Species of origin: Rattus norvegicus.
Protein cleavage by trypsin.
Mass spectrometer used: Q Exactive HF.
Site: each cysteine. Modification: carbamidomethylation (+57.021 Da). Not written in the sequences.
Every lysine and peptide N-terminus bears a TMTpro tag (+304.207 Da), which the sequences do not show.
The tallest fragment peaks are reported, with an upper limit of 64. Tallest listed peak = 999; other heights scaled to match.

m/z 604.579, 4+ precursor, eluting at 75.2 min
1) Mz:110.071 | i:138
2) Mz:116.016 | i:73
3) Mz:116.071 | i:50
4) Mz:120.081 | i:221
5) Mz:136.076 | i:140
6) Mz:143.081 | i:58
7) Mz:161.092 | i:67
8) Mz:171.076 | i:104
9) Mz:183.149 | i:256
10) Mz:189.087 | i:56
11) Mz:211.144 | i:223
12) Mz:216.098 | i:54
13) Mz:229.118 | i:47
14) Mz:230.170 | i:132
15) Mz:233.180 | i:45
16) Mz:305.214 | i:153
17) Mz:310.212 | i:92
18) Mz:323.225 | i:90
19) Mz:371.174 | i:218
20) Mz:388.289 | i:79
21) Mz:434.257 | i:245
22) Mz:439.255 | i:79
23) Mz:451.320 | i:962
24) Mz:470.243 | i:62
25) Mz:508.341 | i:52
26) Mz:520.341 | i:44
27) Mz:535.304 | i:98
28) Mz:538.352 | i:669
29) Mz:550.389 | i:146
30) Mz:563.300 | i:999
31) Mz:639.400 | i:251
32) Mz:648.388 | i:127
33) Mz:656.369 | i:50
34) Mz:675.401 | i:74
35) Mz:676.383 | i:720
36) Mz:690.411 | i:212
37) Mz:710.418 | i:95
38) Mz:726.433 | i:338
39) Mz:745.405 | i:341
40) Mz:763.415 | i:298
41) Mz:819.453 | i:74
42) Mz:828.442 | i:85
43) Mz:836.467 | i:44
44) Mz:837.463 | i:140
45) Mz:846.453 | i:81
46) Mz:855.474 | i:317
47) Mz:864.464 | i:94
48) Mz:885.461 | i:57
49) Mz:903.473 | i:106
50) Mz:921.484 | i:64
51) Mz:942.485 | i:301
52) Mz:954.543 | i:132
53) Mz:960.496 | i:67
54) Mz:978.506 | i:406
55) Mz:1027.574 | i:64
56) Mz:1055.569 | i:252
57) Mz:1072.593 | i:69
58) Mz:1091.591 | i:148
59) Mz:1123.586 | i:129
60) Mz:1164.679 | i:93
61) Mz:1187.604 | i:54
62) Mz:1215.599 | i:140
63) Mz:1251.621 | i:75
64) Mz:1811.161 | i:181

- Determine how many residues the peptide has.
  Its length is 17 residues.

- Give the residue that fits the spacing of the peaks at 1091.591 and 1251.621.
  Measured gap 160.030 versus residue mass 160.031: a match to cysteine (C) with carbamidomethylation.

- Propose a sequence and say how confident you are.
  1. EELSTGGLCPLVESTSK - 99%

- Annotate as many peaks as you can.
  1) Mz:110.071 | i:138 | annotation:none
2) Mz:116.016 | i:73 | annotation:none
3) Mz:116.071 | i:50 | annotation:none
4) Mz:120.081 | i:221 | annotation:none
5) Mz:136.076 | i:140 | annotation:none
6) Mz:143.081 | i:58 | annotation:none
7) Mz:161.092 | i:67 | annotation:internal ST-CO
8) Mz:171.076 | i:104 | annotation:internal ST-H2O
9) Mz:183.149 | i:256 | annotation:internal PL-CO
10) Mz:189.087 | i:56 | annotation:internal ST
11) Mz:211.144 | i:223 | annotation:internal PL
12) Mz:216.098 | i:54 | annotation:internal TGG
13) Mz:229.118 | i:47 | annotation:internal VE
14) Mz:230.170 | i:132 | annotation:none
15) Mz:233.180 | i:45 | annotation:none
16) Mz:305.214 | i:153 | annotation:intact tag
17) Mz:310.212 | i:92 | annotation:internal PLV
18) Mz:323.225 | i:90 | annotation:none
19) Mz:371.174 | i:218 | annotation:internal LCP
20) Mz:388.289 | i:79 | annotation:none
21) Mz:434.257 | i:245 | annotation:b1
22) Mz:439.255 | i:79 | annotation:internal PLVE
23) Mz:451.320 | i:962 | annotation:y1
24) Mz:470.243 | i:62 | annotation:internal CPLV
25) Mz:508.341 | i:52 | annotation:none
26) Mz:520.341 | i:44 | annotation:y2-H2O
27) Mz:535.304 | i:98 | annotation:a2
28) Mz:538.352 | i:669 | annotation:y2
29) Mz:550.389 | i:146 | annotation:none
30) Mz:563.300 | i:999 | annotation:b2
31) Mz:639.400 | i:251 | annotation:y3
32) Mz:648.388 | i:127 | annotation:a3
33) Mz:656.369 | i:50 | annotation:none
34) Mz:675.401 | i:74 | annotation:none
35) Mz:676.383 | i:720 | annotation:b3
36) Mz:690.411 | i:212 | annotation:none
37) Mz:710.418 | i:95 | annotation:none
38) Mz:726.433 | i:338 | annotation:y4
39) Mz:745.405 | i:341 | annotation:b4-H2O
40) Mz:763.415 | i:298 | annotation:b4
41) Mz:819.453 | i:74 | annotation:none
42) Mz:828.442 | i:85 | annotation:none
43) Mz:836.467 | i:44 | annotation:a5
44) Mz:837.463 | i:140 | annotation:y5-H2O
45) Mz:846.453 | i:81 | annotation:b5-H2O
46) Mz:855.474 | i:317 | annotation:y5
47) Mz:864.464 | i:94 | annotation:b5
48) Mz:885.461 | i:57 | annotation:none
49) Mz:903.473 | i:106 | annotation:b6-H2O
50) Mz:921.484 | i:64 | annotation:b6
51) Mz:942.485 | i:301 | annotation:none
52) Mz:954.543 | i:132 | annotation:y6
53) Mz:960.496 | i:67 | annotation:b7-H2O
54) Mz:978.506 | i:406 | annotation:b7
55) Mz:1027.574 | i:64 | annotation:none
56) Mz:1055.569 | i:252 | annotation:none
57) Mz:1072.593 | i:69 | annotation:none
58) Mz:1091.591 | i:148 | annotation:b8
59) Mz:1123.586 | i:129 | annotation:none
60) Mz:1164.679 | i:93 | annotation:y8
61) Mz:1187.604 | i:54 | annotation:none
62) Mz:1215.599 | i:140 | annotation:none
63) Mz:1251.621 | i:75 | annotation:b9
64) Mz:1811.161 | i:181 | annotation:none

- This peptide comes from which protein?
  CRACD like (Cracdl, A0A8I6AQQ3), residues 404 to 420 (not unique: other genes encoding it, 1).

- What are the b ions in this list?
  b1, b2, b3, b4, b5, b6, b7, b8 and b9.